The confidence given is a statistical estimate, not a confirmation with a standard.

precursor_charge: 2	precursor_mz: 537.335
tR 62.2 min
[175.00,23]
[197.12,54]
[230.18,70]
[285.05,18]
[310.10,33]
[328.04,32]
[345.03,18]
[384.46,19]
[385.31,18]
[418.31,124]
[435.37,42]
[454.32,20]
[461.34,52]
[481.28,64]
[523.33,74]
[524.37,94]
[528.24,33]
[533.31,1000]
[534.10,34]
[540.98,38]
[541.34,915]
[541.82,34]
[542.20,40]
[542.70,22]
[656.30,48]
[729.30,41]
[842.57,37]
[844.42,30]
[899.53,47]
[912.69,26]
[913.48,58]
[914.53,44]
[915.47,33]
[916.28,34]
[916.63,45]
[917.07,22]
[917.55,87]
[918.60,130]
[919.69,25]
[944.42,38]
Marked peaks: y(1) +R at 175.00 | y(5) at 541.34 | y(6) +D at 656.30 | b(1) +[TMTpro]-L at 418.31 | b(2) +D at 533.31 | b(4) +PV at 729.30 | b(5) +I at 842.57 | b(6) +G at 899.53 | y(5)-18 at 523.33 | y(5)-17 at 524.37
Match: [TMTpro]-LDPVIGR
Estimated confidence: very strong, 99%
PTMs: a TMTpro tag on the N-terminus
Chemical formula: C42[13C]7H85N11[15N]2O13
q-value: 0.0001
Measured neutral mass: 1072.655 Da

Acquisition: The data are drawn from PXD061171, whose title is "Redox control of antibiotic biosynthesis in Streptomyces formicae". Sample species: Streptomyces formicae. Sample conditions: material: whole-cell biomass; medium: SFM agar; time: 5 days growth. Protease for the digest: trypsin. Spectra were acquired by CID fragmentation; the instrument was Orbitrap Eclipse. Fragment masses are of low resolution, good to about 0.5 m/z.